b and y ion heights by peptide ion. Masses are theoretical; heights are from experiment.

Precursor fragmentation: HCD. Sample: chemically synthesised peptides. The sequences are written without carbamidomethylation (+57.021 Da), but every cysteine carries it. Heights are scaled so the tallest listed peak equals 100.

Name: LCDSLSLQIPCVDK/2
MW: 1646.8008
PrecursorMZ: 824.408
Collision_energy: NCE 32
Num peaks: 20
147.1128 2 y1
262.1397 6 y2
274.1220 15 b2
361.2082 6 y3
389.1489 8 b3
476.1810 9 b4
521.2388 6 y4
589.2650 2 b5
618.2916 100 y5
676.2971 2 b6
731.3756 16 y6
789.3811 1 b7
859.4342 8 y7
917.4397 3 b8
972.5182 12 y8
1030.5238 2 b9
1059.5503 25 y9
1172.6344 5 y10
1259.6664 5 y11
1374.6934 9 y12

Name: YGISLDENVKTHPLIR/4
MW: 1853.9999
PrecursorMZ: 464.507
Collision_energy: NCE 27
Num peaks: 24
175.1190 10 y1
221.0921 25 b2
249.6736 25 y4++
288.2030 5 y2
334.1761 5 b3
368.7269 3 y6++
401.2871 3 y3
402.9033 4 y10+++
421.2082 4 b4
432.7743 4 y7++
441.2456 10 y11+++
478.9403 29 y12+++
482.3085 6 y8++
498.3398 20 y4
507.9510 71 y13+++
539.3300 13 y9++
545.6457 20 y14+++
564.6528 29 y15+++
603.8513 16 y10++
661.3647 84 y11++
717.9068 31 y12++
736.4464 6 y6
761.4229 100 y13++
864.5414 5 y7

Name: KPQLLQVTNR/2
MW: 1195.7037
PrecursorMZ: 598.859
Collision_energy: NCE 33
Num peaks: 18
175.1190 33 y1
226.1550 32 b2
289.1619 6 y2
354.2136 10 b3
390.2096 16 y3
467.2976 12 b4
486.2853 4 y8++
489.2780 19 y4
534.8116 100 y9++
580.3817 8 b5
617.3365 45 y5
708.4403 3 b6
730.4206 59 y6
807.5087 4 b7
843.5047 75 y7
908.5564 5 b8
971.5632 63 y8
1068.6160 99 y9

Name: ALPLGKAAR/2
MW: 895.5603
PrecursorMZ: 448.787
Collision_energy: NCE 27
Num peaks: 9
185.1284 5 b2
282.1812 1 b3
308.2005 2 y6++
317.1932 1 y3
356.7269 100 y7++
413.2689 2 y8++
502.3096 9 y5
615.3937 3 y6
712.4464 12 y7

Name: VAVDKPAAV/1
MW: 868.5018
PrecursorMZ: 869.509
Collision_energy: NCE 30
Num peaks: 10
171.1128 72 b2
270.1812 25 b3
357.2133 69 y4
385.2082 100 b4
485.3082 30 y5
513.3031 63 b5
600.3351 27 y6
610.3559 21 b6
681.3930 20 b7
752.4301 43 b8

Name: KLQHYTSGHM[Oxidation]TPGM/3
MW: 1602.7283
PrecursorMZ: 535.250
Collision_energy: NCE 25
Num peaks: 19
150.0583 37 y1
207.0798 5 y2
304.1326 88 y3
335.6872 7 b5++
370.2449 2 b3
386.2110 16 b6++
405.1802 8 y4
507.3038 18 b4
526.7672 18 b9++
549.2231 4 y10++
600.2849 26 b10++
617.7526 5 y11++
650.8088 100 b11++
699.3351 4 b12++
727.8459 100 b13++
738.3239 9 y13++
746.2960 3 y7
833.3281 10 y8
934.3757 6 y9

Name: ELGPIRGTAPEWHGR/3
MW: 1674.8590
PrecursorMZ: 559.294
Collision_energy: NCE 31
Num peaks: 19
175.1190 5 y1
185.1033 3 y3++
232.1404 6 y2
243.1339 5 b2
278.1429 8 y4++
369.1993 15 y3
391.1906 33 y6++
426.7092 4 y7++
555.2786 24 y4
583.7943 3 y10++
684.3212 12 y5
688.8627 14 y12++
717.3735 100 y13++
773.9155 8 y14++
781.3740 24 y6
852.4111 3 y7
895.4996 8 b9
1010.4802 2 y9
1121.5950 3 b11